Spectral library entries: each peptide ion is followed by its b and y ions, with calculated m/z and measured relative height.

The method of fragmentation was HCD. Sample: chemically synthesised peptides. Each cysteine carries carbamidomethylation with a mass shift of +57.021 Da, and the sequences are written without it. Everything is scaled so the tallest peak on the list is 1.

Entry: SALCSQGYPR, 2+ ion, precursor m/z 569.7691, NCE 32
159.0764;0.27 = b2, 175.1190;0.08 = y1, 272.1717;0.44 = y2, 432.1911;0.03 = b4, 435.2350;0.08 = y3,
490.7346;0.06 = y8^2, 492.2565;0.39 = y4, 620.3151;0.23 = y5, 704.3032;0.01 = b7, 707.3471;0.96 = y6,
867.3777;1.00 = y7, 980.4619;0.29 = y8

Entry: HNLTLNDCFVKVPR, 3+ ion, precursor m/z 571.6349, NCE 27
175.1190;0.07 = y1, 250.1712;0.08 = y4^2, 252.1091;0.71 = b2, 272.1717;0.43 = y2, 299.7054;0.12 = y5^2,
347.1876;0.16 = b6^2, 365.1932;0.17 = b3, 371.2401;0.39 = y3, 373.2396;0.13 = y6^2, 404.7010;0.12 = b7^2,
453.2549;0.62 = y7^2, 466.2408;0.13 = b4, 484.7164;0.04 = b8^2, 499.3351;0.67 = y4, 510.7684;0.11 = y8^2,
558.2505;0.02 = b9^2, 567.7899;0.23 = y9^2, 579.3250;0.15 = b5, 598.4035;0.51 = y5, 624.3319;0.26 = y10^2,
674.8557;0.62 = y11^2, 693.3679;0.09 = b6, 721.3665;0.07 = b12^2, 731.3978;0.93 = y12^2, 745.4719;0.23 = y6,
788.4193;1.00 = y13^2, 808.3948;0.26 = b7, 905.5026;0.09 = y7, 968.4254;0.15 = b8, 1020.5295;0.07 = y8,
1115.4939;0.11 = b9, 1134.5724;0.09 = y9, 1214.5623;0.06 = b10, 1247.6565;0.04 = y10, 1348.7042;0.04 = y11

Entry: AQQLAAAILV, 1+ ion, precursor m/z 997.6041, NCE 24
328.1616;0.02 = b3, 441.2456;0.05 = b4, 512.2827;0.13 = b5, 557.3657;0.02 = y6, 583.3198;0.21 = b6,
654.3569;0.62 = b7, 767.4410;1.00 = b8, 798.5084;0.01 = y8, 880.5251;0.46 = b9

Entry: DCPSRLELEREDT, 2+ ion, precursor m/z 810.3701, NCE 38
120.0655;0.05 = y1, 235.0925;0.04 = y2, 276.0649;0.22 = b2, 520.2361;0.13 = y4, 580.7990;0.03 = y9^2,
616.2508;0.08 = b5, 624.3149;0.02 = y10^2, 628.8062;0.11 = b10^2, 649.2787;0.05 = y5, 672.8413;0.12 = y11^2,
693.3275;0.53 = b11^2, 729.3348;0.05 = b6, 750.8410;0.42 = b12^2, 752.8566;1.00 = y12^2, 762.3629;0.14 = y6,
858.3774;0.15 = b7, 891.4054;0.10 = y7, 971.4615;0.05 = b8, 1004.4895;0.14 = y8, 1100.5040;0.09 = b9